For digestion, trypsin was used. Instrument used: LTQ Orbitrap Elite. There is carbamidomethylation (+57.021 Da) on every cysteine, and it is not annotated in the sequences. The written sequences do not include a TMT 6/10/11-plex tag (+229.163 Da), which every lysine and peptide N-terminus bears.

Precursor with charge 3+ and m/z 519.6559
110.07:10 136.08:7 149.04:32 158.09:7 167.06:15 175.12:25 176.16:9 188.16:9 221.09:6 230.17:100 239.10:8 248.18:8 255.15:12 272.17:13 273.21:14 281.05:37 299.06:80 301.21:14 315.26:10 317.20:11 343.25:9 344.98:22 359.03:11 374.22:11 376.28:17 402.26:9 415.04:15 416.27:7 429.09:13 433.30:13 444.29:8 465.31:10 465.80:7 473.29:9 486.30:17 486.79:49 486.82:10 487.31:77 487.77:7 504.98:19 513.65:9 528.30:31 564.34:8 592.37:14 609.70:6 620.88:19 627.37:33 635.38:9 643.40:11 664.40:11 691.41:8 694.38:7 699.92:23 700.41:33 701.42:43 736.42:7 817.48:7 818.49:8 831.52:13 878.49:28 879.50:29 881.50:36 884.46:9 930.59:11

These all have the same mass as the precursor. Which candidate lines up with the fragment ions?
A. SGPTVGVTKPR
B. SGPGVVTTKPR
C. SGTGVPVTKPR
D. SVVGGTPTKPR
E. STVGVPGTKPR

Candidate B, SGPGVVTTKPR.

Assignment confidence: near certain, 99%
Assignments: y1 (175.12); y2 (272.17); y5 (831.52); y5 2+ (416.27); y6 (930.59); y6 2+ (465.80); y9 2+ (592.37); y10 2+ (620.88); b1 (317.20); b2 (374.22); b4 (528.30); b5 (627.37); b9 2+ (643.40); y1-NH3 (158.09); y2-NH3 (255.15); parent-H2O 3+ (513.65); whole tag (230.17)